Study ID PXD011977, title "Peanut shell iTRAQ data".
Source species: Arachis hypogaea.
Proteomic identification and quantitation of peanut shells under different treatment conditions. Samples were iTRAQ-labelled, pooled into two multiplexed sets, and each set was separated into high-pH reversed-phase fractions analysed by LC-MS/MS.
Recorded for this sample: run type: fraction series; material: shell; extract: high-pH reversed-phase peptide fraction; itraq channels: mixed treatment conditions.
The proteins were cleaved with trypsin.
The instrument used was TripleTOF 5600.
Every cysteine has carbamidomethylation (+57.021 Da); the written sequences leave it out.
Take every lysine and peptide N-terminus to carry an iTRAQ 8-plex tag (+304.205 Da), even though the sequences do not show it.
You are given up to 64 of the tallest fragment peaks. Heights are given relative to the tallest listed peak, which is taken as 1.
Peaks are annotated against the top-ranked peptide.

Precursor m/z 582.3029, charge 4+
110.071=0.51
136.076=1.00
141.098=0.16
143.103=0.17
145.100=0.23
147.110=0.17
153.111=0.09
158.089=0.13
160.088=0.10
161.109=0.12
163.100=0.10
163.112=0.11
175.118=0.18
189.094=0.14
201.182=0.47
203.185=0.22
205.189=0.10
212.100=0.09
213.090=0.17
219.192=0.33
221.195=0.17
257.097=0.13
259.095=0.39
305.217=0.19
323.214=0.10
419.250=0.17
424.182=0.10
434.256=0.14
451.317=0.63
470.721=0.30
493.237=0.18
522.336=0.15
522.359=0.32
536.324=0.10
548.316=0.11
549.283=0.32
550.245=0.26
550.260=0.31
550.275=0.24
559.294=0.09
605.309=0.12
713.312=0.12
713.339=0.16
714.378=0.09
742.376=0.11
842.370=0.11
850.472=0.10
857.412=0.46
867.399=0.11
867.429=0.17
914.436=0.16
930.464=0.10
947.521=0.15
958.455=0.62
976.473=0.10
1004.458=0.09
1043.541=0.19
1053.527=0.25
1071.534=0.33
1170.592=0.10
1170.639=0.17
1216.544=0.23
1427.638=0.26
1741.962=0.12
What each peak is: 451.317 y1 +K, 522.359 y2 +A, 434.256 b1 +E, 549.283 b2 +D, 867.429 b6, 1004.458 b7 +H, 1216.544 b9 +PD, 1427.638 b11 +PN, 976.473 a7, 424.182 int. PDPN, 110.071 Imm-H, 136.076 Imm-Y
Proposed peptide: EDFGGGHPDPNLTYAK
Confidence: 99%
PTMs: only the fixed ones; Chemical formula: C90[13C]14H156N26[15N]2O32; Theoretical neutral mass: 2325.1851 Da; Precursor error: -1.1 ppm; Backbone bonds with an ion: 8 of 15; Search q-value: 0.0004; Source protein: phosphoglucomutase (alpha-D-glucose-1,6-bisphosphate-dependent) (Ahy_A05g022320, A0A444Z2W0); Residues whose order the peaks leave open: F3-G6, P8-D9, P10-N11, L12-Y14
Likely interfering peptide: NEGHDTIVLAGAEYGSGSSR [z=4] - 175.118 y1, 493.237 y5, 550.260 y6, 742.376 b4, 958.455 b6, 1071.534 b7